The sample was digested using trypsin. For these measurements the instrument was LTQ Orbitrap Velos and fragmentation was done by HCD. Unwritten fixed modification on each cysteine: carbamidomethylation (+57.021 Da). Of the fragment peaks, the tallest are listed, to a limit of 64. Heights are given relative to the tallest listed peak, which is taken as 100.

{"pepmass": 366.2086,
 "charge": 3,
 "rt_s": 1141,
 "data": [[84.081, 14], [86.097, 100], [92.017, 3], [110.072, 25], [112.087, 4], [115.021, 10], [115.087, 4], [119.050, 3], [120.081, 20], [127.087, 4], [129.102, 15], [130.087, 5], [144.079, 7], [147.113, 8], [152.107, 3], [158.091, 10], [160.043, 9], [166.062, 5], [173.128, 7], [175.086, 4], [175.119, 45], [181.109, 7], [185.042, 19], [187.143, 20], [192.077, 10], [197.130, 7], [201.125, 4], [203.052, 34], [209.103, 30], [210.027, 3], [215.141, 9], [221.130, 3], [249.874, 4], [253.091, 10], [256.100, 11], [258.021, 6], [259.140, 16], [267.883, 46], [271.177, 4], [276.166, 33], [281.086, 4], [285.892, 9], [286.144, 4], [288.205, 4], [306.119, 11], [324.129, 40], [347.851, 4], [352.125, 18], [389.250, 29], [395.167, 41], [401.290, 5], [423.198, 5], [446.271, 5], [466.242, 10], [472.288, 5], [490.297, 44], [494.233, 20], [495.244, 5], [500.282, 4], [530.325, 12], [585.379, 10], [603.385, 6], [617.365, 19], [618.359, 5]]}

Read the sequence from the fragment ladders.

With m/z 366.2086 and charge 3+, the precursor has a neutral mass of 1095.604 Da.

y ladder from the C-terminus, baseline water + proton = 19.018:
y1 175.119: +156.101 = R
y2 276.166: +101.047 = T
y3 389.250: +113.084 = L/I
y4 490.297: +101.047 = T
y5 603.385: +113.088 = L/I
Step from the last y ion to MH+: 493.23 = a stretch of undetermined residues

b-ion series, N-terminus onward, starting at 1.007 (a proton):
b2 209.103: +208.096 = a gap that may be A + H (this step gives no order)
b3 324.129: +115.026 = D
b4 395.167: +71.038 = A
b5 494.233: +99.066 = V

Combined: [208.096 Da]DAVLTLTR. These steps give only the mass of each gap. Leu and Ile weigh the same, so both are written L.

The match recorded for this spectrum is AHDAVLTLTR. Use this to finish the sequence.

Gap 208.096 -> AH (208.096)
Total: 1095.604 Da calculated, 1095.604 Da from the precursor.

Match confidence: 0.99
Marked peaks: 86.097 imm L/I, 110.072 imm H, 112.087 imm R-NH3, 158.091 y1-NH3, 175.119 y1, 181.109 a2, 209.103 b2, 253.091 HD internal, 259.140 y2-NH3, 276.166 y2, 306.119 b3-H2O, 324.129 b3, 389.250 y3, 395.167 b4, 423.198 HDAV internal, 466.242 a5, 472.288 y4-H2O, 490.297 y4, 494.233 b5, 603.385 y5